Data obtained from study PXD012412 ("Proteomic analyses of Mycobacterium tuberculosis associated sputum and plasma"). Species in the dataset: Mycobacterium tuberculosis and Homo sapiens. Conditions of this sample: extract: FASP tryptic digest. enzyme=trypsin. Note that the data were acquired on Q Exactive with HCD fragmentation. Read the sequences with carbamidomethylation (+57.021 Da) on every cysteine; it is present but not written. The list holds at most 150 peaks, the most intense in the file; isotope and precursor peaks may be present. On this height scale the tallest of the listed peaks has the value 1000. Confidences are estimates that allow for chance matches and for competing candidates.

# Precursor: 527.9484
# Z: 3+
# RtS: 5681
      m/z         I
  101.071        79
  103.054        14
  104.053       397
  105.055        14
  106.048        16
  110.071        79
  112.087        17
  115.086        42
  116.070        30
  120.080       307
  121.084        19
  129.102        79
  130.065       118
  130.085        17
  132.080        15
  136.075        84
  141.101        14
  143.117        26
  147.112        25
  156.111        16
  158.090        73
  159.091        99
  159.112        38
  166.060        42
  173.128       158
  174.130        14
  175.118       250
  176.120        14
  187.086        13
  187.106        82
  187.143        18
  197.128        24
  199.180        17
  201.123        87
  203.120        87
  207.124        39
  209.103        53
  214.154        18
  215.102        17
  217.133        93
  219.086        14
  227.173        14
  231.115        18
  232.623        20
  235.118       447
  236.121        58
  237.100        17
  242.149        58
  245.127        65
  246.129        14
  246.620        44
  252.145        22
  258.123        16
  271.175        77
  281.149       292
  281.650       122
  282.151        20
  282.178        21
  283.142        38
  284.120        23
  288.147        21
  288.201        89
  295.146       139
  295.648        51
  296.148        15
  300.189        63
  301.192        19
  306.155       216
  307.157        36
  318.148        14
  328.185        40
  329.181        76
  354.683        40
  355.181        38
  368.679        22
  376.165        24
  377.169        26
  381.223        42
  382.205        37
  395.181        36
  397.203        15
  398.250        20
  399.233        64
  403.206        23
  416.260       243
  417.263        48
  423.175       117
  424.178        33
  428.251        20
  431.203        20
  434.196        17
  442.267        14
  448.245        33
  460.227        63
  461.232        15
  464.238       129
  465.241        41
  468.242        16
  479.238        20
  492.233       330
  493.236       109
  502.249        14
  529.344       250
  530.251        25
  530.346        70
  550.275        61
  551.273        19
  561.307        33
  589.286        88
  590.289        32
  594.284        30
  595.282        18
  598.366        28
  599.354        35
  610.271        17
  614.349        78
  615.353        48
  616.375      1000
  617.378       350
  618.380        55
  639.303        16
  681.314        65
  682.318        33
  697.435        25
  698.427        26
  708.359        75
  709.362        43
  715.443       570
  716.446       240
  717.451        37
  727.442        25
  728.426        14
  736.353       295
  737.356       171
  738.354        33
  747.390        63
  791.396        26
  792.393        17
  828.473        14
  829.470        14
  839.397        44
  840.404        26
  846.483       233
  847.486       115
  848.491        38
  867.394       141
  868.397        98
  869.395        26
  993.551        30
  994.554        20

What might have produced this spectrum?
PHAWPFMVSLQLR (firm)

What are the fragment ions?
101.071 Q immonium | 104.053 M immonium | 105.055 M immonium isotope | 110.071 H immonium | 112.087 R-NH3 immonium | 120.080 F immonium | 121.084 F immonium isotope | 158.090 y1-NH3 | 159.091 W immonium | 159.112 int(VS-CO) | 173.128 int(SL-CO) | 174.130 int(SL-CO) isotope | 175.118 y1 | 176.120 y1 isotope | 187.106 int(VS) | 201.123 int(SL) | 203.120 int(MV-CO) | 207.124 a2 | 209.103 int(HA) | 214.154 int(LQ-CO) | 217.133 int(PF-CO) | 231.115 int(MV) | 235.118 b2 | 236.121 b2 isotope | 242.149 int(LQ) | 245.127 int(PF) | 246.129 int(PF) isotope | 246.620 b4 2+ | 258.123 int(AW) | 271.175 y2-NH3 | 282.178 int(VSL-H2O) | 288.147 b3-H2O | 288.201 y2 | 295.146 b5 2+ | 295.648 b5 2+ isotope | 296.148 b5 2+ 2nd isotope | 300.189 int(VSL) | 301.192 int(VSL) isotope | 306.155 b3 | 307.157 b3 isotope | 318.148 int(MVS) | 329.181 int(SLQ) | 368.679 b6 2+ | 376.165 int(PFM) | 395.181 int(HAW) | 398.250 y3-H2O | 399.233 y3-NH3 | 416.260 y3 | 417.263 y3 isotope | 428.251 int(VSLQ) | 431.203 int(WPF) | 434.196 b7 2+ | 442.267 int(SLQL) | 464.238 a4 | 465.241 a4 isotope | 492.233 b4 | 493.236 b4 isotope | 589.286 b5 | 590.289 b5 isotope | 598.366 y5-H2O | 599.354 y5-NH3 | 616.375 y5 | 617.378 y5 isotope | 618.380 y5 2nd isotope | 639.303 b11-NH3 2+ | 697.435 y6-H2O | 708.359 a6 | 709.362 a6 isotope | 715.443 y6 | 716.446 y6 isotope | 717.451 y6 2nd isotope | 736.353 b6 | 737.356 b6 isotope | 738.354 b6 2nd isotope | 828.473 y7-H2O | 829.470 y7-H2O isotope | 839.397 a7 | 840.404 a7 isotope | 846.483 y7 | 847.486 y7 isotope | 848.491 y7 2nd isotope | 867.394 b7 | 868.397 b7 isotope | 869.395 b7 2nd isotope | 993.551 y8 | 994.554 y8 isotope

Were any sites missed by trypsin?
Count: 0.